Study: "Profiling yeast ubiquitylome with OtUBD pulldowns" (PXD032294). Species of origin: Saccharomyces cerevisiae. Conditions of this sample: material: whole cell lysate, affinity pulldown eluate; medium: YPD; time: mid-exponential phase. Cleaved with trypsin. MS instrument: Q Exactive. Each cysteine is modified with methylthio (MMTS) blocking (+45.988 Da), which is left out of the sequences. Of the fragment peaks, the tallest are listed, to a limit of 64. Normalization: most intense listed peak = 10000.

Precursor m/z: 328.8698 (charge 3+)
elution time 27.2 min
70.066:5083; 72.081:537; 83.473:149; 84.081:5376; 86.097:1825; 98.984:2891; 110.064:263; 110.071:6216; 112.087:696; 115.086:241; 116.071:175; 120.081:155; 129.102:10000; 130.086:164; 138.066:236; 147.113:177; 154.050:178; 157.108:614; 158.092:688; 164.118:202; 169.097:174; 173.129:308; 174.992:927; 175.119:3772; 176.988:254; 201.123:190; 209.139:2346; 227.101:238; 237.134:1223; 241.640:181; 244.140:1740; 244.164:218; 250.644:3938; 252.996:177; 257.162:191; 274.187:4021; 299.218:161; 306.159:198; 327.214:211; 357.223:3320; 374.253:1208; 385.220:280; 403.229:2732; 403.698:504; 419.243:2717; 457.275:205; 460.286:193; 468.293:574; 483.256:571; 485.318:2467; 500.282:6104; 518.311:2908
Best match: RSLKPEVR 99%
PTMs: none
Theoretical neutral mass: 983.5876 Da
Mass error: -0.0 ppm
Explained intensity: 57%
What each peak is:
- 70.066: immonium P
- 72.081: immonium V
- 84.081: immonium K-NH3
- 86.097: immonium L/I
- 112.087: immonium R-NH3
- 157.108: y1-H2O
- 158.092: y1-NH3
- 173.129: internal-SL-CO
- 175.119: y1
- 201.123: internal-SL
- 227.101: internal-PE
- 241.640: y4-H2O²⁺
- 244.140: b2
- 250.644: y4²⁺
- 257.162: y2-NH3
- 274.187: y2
- 357.223: b3
- 385.220: y3-H2O
- 403.229: y3
- 468.293: b4-NH3
- 483.256: y4-NH3
- 485.318: b4
- 500.282: y4